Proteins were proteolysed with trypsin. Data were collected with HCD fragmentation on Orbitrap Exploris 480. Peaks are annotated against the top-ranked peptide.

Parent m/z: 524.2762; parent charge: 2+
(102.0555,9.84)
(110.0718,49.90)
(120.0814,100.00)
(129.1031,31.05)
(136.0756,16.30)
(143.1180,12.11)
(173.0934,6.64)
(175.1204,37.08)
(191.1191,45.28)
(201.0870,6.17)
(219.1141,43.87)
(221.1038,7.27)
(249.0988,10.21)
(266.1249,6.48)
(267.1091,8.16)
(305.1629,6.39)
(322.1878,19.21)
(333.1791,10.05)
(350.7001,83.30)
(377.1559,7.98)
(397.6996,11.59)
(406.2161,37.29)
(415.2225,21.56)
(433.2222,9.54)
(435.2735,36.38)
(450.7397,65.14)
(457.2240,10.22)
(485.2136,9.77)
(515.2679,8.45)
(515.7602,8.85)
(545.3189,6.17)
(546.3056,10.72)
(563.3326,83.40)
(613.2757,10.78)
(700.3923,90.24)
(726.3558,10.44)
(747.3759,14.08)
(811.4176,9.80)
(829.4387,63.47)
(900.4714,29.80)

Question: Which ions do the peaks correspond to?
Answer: 175.1204 -> y1 | 322.1878 -> y2 | 435.2735 -> y3 | 563.3326 -> y4 | 700.3923 -> y5 | 350.7001 -> y5^2+ | 829.4387 -> y6 | 415.2225 -> y6^2+ | 900.4714 -> y7 | 450.7397 -> y7^2+ | 219.1141 -> b2 | 485.2136 -> b4 | 613.2757 -> b5 | 726.3558 -> b6 | 305.1629 -> y2-17 | 545.3189 -> y4-18 | 546.3056 -> y4-17 | 811.4176 -> y6-18 | 406.2161 -> y6-18^2+ | 191.1191 -> a2 | 457.2240 -> a4 | 515.2679 -> precursor-18^2+ | 515.7602 -> precursor-17^2+ | 173.0934 -> internal-AE-28 | 201.0870 -> internal-AE | 249.0988 -> internal-EH-18 | 266.1249 -> internal-HQ | 267.1091 -> internal-EH | 102.0555 -> imm E | 110.0718 -> imm H | 120.0814 -> imm F

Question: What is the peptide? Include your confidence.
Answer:
#1 FAEHQIFR, probability 0.99